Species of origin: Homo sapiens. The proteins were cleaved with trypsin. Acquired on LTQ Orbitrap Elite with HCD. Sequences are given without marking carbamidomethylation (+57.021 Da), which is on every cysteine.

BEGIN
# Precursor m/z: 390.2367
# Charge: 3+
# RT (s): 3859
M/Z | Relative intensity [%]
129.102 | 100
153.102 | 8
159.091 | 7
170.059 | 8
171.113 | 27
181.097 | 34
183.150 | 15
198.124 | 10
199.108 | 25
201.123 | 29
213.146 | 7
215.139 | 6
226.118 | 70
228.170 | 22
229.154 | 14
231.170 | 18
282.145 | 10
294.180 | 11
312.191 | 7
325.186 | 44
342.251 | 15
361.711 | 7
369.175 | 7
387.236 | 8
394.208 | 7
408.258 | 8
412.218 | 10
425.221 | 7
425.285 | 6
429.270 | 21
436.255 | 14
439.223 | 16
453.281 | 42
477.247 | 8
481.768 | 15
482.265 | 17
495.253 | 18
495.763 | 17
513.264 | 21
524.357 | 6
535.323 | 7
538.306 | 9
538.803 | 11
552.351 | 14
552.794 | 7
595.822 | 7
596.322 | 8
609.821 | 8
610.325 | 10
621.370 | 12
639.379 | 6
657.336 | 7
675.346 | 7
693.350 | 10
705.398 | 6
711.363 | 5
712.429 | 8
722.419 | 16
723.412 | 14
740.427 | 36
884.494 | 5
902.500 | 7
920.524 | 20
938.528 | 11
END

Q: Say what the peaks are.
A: 228.170 b2, 231.170 y2, 294.180 internal-PTL-H2O, 312.191 internal-PTL, 325.186 internal-VPQ, 361.711 b7-H2O 2+, 412.218 internal-PQVS, 425.285 a4, 429.270 y4, 436.255 b4-NH3, 453.281 b4, 513.264 internal-PQVST, 524.357 a5, 535.323 b5-NH3, 552.351 b5, 621.370 b6-H2O, 639.379 b6, 712.429 a7, 722.419 b7-H2O, 740.427 b7, 920.524 b9-H2O, 938.528 b9

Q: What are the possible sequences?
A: KVPQVSTPTLV 0.99